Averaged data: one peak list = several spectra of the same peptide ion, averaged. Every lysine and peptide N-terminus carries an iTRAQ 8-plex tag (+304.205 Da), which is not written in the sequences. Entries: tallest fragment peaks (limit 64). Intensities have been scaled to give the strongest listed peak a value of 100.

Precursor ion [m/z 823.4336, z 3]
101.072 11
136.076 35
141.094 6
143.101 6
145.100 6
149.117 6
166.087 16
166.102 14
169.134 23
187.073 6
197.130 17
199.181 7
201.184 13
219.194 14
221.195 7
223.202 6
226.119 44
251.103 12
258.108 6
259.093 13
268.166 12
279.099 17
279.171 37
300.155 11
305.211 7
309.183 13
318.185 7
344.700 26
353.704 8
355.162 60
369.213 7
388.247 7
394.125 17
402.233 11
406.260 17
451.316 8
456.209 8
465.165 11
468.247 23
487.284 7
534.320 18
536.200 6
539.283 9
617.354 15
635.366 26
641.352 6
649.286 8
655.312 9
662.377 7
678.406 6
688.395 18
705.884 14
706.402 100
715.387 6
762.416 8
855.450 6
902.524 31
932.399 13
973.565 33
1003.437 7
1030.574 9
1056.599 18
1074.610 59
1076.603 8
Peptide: TQTAPVATPQELADYDAIIF
Reliability: 90%
PTMs: only the fixed ones
Intensity explained: 71%
Source protein: NAD(P)H dehydrogenase (quinone) (wrbA, P0A8G6)
Residues: 55-74
Fragment assignments: 101.072 (Imm-Q) | 136.076 (Imm-Y) | 166.087 (y1) | 169.134 (int. PV-CO) | 187.073 (int. AD) | 197.130 (int. PV) | 226.119 (int. PQ) | 251.103 (int. DY-CO) | 258.108 (int. QE) | 268.166 (int. APV) | 279.099 (int. DY) | 279.171 (y2) | 300.155 (int. LAD) | 305.211 (tag ion) | 355.162 (int. PQE) | 369.213 (int. TAPV) | 394.125 (int. DYD) | 406.260 (b1) | 456.209 (int. TPQE) | 465.165 (int. ADYD) | 468.247 (int. PQEL) | 534.320 (b2) | 539.283 (int. PQELA) | 617.354 (b3-H2O) | 635.366 (b3) | 678.406 (a4) | 688.395 (b4-H2O) | 706.402 (b4) | 902.524 (b6) | 973.565 (b7) | 1056.599 (b8-H2O) | 1074.610 (b8)

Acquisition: The analysed material came from Escherichia coli. Fragmented using HCD.